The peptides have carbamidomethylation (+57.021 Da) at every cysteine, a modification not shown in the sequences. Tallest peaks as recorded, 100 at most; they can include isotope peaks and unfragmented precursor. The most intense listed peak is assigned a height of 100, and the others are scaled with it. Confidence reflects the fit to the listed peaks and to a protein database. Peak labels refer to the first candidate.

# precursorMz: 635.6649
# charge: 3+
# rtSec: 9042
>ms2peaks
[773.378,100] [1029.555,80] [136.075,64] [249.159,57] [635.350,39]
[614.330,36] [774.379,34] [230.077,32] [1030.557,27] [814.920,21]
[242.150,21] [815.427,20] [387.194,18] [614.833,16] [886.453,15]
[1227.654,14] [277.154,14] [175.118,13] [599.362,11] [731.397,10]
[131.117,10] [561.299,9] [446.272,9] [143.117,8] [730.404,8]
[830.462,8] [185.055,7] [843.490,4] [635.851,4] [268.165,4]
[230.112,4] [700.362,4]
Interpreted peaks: 175.12 = y1 +R, 446.27 = y4 +ASL, 561.30 = y5 +D, 773.38 = y7 +PD, 387.19 = y7++, 886.45 = y8 +L, 700.36 = y12++, 814.92 = y14++ +TQ, 277.15 = b2 +YL, 249.16 = a2, 230.11 = internal-TQ, 136.08 = immonium Y, 774.38 = y7 isotope, 815.43 = y14++ isotope
Leading candidate: YLTQAWQKLPDDASLR 0.90
PTMs: none | Formula: C86H133N23O26 | Calculated monoisotopic mass: 1903.9792 Da | Mass error: -3.3 ppm | Backbone bonds with an ion: 7 of 15 | From protein: Glycosyl transferase, group 2 family protein (PP_1793, Q88LY3) | Protein's organism: Pseudomonas putida | Order not fixed by the main ion series: Y1-L2, T3-Q4, A5-K8, P10-D11, A13-L15

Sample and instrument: Origin (species): Pseudomonas putida KT2440. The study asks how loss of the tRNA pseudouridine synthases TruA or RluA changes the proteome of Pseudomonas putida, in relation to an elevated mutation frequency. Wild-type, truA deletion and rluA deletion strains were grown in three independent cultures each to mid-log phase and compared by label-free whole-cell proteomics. Experimental condition: strain: PaW85 (KT2440 isogenic); material: whole cells; genotype: wild type; medium: M9 glucose + casamino acids; time: mid-log phase. The sample was digested using trypsin. Instrument used: LTQ Orbitrap XL.